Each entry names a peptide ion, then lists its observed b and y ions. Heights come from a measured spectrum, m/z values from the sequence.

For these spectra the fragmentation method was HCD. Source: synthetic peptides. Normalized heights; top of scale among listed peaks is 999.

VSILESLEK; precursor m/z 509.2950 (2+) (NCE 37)
147.113: 160 (y1)
187.108: 400 (b2)
276.155: 310 (y2)
300.192: 50 (b3)
389.239: 210 (y3)
476.271: 609 (y4)
605.314: 589 (y5)
718.398: 999 (y6)
831.482: 380 (y7)
918.514: 569 (y8)

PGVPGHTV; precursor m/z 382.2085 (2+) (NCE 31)
110.071: 470 (imm(H))
118.086: 20 (y1)
155.081: 999 (b2)
219.134: 100 (y2)
254.150: 190 (b3)
255.637: 20 (y5²⁺)
273.145: 170 (b6²⁺)
323.669: 50 (b7²⁺)
356.193: 140 (y3)
408.224: 130 (b5)
413.214: 60 (y4)
510.267: 569 (y5)
545.283: 40 (b6)
609.336: 40 (y6)
666.357: 50 (y7)

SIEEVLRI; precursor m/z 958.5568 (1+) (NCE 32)
201.123: 200 (b2)
288.203: 130 (y2)
330.166: 230 (b3)
401.287: 100 (y3)
459.209: 999 (b4)
500.355: 450 (y4)
558.277: 490 (b5)
629.398: 619 (y5)
671.361: 50 (b6)
827.462: 430 (b7)

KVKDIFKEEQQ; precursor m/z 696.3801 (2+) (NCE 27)
147.076: 999 (y1)
228.171: 270 (b2)
275.135: 243 (y2)
356.266: 216 (b3)
471.293: 202 (b4)
559.316: 108 (b9²⁺)
582.798: 702 (y9²⁺)
584.377: 243 (b5)
623.346: 756 (b10²⁺)
632.333: 297 (y10²⁺)
661.315: 202 (y5)
731.445: 189 (b6)
808.384: 391 (y6)
859.540: 135 (b7)
921.468: 243 (y7)
988.583: 121 (b8)
1036.495: 405 (y8)
1117.625: 202 (b9)
1164.589: 364 (y9)
1263.658: 148 (y10)

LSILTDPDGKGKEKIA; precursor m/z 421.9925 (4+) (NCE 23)
201.123: 100 (b2)
203.139: 10 (y2)
314.207: 80 (b3)
348.201: 999 (y10³⁺)
386.544: 30 (y11³⁺)
415.758: 60 (y8²⁺)
420.226: 20 (y12³⁺)
427.292: 80 (b4)
457.921: 50 (y13³⁺)
473.272: 200 (y9²⁺)
495.615: 40 (y14³⁺)
521.798: 669 (y10²⁺)
524.626: 20 (y15³⁺)
528.339: 20 (b5)
579.312: 60 (y11²⁺)
629.836: 140 (y12²⁺)
643.366: 40 (b6)
677.864: 20 (b13²⁺)
686.378: 130 (y13²⁺)

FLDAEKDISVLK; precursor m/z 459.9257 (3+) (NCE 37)
147.113: 999 (y1)
260.197: 799 (y2)
261.160: 160 (b2)
359.265: 120 (y3)
376.187: 110 (b3)
401.755: 100 (y7²⁺)
446.297: 340 (y4)
447.224: 20 (b4)
466.277: 30 (y8²⁺)
501.795: 130 (y9²⁺)
559.309: 90 (y10²⁺)
559.381: 170 (y5)
576.266: 10 (b5)
615.851: 40 (y11²⁺)
674.408: 330 (y6)
802.503: 190 (y7)
819.388: 30 (b7)
931.546: 80 (y8)
1002.583: 40 (y9)
1117.610: 20 (y10)

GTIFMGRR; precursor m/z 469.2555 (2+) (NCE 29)
159.076: 287 (b2)
175.119: 999 (y1)
260.145: 123 (y4²⁺)
272.160: 219 (b3)
333.679: 561 (y5²⁺)
388.242: 260 (y3)
390.221: 630 (y6²⁺)
419.229: 110 (b4)
440.745: 178 (y7²⁺)
519.282: 424 (y4)
666.350: 698 (y5)
763.392: 465 (b7)
779.435: 150 (y6)

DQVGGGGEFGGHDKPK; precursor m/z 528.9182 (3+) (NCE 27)
244.093: 519 (b2)
244.166: 50 (y2)
343.161: 70 (b3)
372.261: 30 (y3)
443.233: 20 (y8²⁺)
536.265: 20 (y10²⁺)
564.775: 50 (y11²⁺)
593.286: 140 (y12²⁺)
621.797: 999 (y13²⁺)
671.331: 689 (y14²⁺)
738.389: 20 (y7)
885.458: 20 (y8)

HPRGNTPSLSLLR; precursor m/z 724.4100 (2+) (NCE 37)
175.119: 999 (y1)
235.119: 390 (b2)
288.203: 60 (y2)
332.170: 50 (b6²⁺)
401.287: 60 (y3)
424.212: 130 (b8²⁺)
480.754: 110 (b9²⁺)
524.270: 280 (b10²⁺)
580.812: 70 (b11²⁺)
601.403: 50 (y5)
607.354: 559 (y11²⁺)
637.354: 50 (b12²⁺)
655.881: 480 (y12²⁺)
663.332: 60 (b6)
785.488: 390 (y7)
847.417: 60 (b8)
886.536: 80 (y8)
960.501: 50 (b9)
1000.579: 60 (y9)
1047.533: 60 (b10)
1057.600: 669 (y10)
1160.617: 100 (b11)
1273.701: 110 (b12)

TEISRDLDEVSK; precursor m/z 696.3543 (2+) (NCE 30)
147.113: 380 (y1)
231.098: 270 (b2)
234.145: 999 (y2)
333.213: 210 (y3)
344.182: 30 (b3)
462.256: 370 (y4)
465.730: 60 (b8²⁺)
530.251: 120 (b9²⁺)
577.283: 40 (y5)
579.786: 30 (b10²⁺)
581.309: 250 (y10²⁺)
587.315: 30 (b5)
623.302: 60 (b11²⁺)
645.830: 20 (y11²⁺)
690.367: 100 (y6)
702.342: 170 (b6)
805.394: 20 (y7)
815.426: 70 (b7)
930.453: 769 (b8)
1048.527: 80 (y9)
1059.495: 999 (b9)
1158.564: 739 (b10)
1161.611: 90 (y10)
1245.596: 300 (b11)

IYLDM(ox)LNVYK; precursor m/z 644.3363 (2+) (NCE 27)
147.113: 100 (y1)
277.155: 999 (b2)
310.176: 210 (y2)
390.239: 60 (b3)
409.245: 80 (y3)
449.721: 20 (y7²⁺)
505.266: 30 (b4)
506.263: 250 (y8²⁺)
523.287: 120 (y4)
587.794: 240 (y9²⁺)
636.372: 90 (y5)
652.301: 30 (b5)
765.385: 20 (b6)
783.407: 140 (y6)
879.428: 20 (b7)
898.434: 539 (y7)
978.496: 30 (b8)
1011.518: 969 (y8)
1174.581: 230 (y9)

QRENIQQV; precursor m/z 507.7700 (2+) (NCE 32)
118.086: 120 (y1)
246.145: 170 (y2)
264.630: 50 (b4²⁺)
285.167: 60 (b2)
321.172: 140 (b5²⁺)
374.203: 30 (y3)
385.201: 110 (b6²⁺)
414.210: 30 (b3)
449.230: 50 (b7²⁺)
528.253: 649 (b4)
641.337: 799 (b5)
769.395: 999 (b6)
886.474: 10 (y7)
897.454: 130 (b7)

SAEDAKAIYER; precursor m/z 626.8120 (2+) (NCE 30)
159.076: 370 (b2)
175.119: 200 (y1)
288.119: 120 (b3)
304.162: 60 (y2)
390.224: 40 (y6²⁺)
403.146: 220 (b4)
425.743: 180 (y7²⁺)
467.225: 270 (y3)
474.183: 170 (b5)
483.256: 250 (y8²⁺)
547.777: 480 (y9²⁺)
580.309: 310 (y4)
583.296: 220 (y10²⁺)
602.278: 60 (b6)
651.346: 999 (y5)
673.315: 150 (b7)
779.441: 500 (y6)
786.399: 70 (b8)
850.478: 400 (y7)
949.463: 30 (b9)
965.505: 370 (y8)
1078.505: 50 (b10)
1094.548: 240 (y9)